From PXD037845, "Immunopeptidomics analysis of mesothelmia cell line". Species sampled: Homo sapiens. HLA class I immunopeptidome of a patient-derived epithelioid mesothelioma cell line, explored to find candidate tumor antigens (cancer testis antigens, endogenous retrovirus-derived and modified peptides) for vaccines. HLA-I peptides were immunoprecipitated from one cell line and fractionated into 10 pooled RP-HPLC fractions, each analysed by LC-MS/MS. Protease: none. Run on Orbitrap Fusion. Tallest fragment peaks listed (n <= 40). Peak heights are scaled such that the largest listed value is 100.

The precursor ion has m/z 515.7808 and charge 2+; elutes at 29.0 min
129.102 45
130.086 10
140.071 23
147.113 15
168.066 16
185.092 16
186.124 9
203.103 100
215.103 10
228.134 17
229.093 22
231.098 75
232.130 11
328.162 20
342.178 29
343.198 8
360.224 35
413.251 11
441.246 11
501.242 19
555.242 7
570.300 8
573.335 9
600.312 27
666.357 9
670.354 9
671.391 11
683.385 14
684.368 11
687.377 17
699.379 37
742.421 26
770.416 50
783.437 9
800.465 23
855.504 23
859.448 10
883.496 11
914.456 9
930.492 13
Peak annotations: 203.103 a2, 231.098 b2, 360.224 y3, 342.178 LNN internal, 800.465 y7, 328.162 NNV internal, 687.377 y6, 441.246 LNNV internal, 232.130 y2, 215.103 y2-NH3, 783.437 y7-NH3, 573.335 y5, 670.354 y6-NH3, 343.198 y3-NH3, 555.242 b5-NH3
Ranked matches: {"TELNNVKNV": "near certain"}
Mass error: +1.5 ppm; Bonds covered: 5 of 8; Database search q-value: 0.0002; Source protein: Docking protein 5 (DOK5, Q9P104); Residues: 60-68
Likely interfering peptide: RTNEVVAIK/2 at m/z 515.31, with 147.113 y1, 501.242 b4, 600.312 b5, 699.379 b6, 770.416 b7, 883.496 b8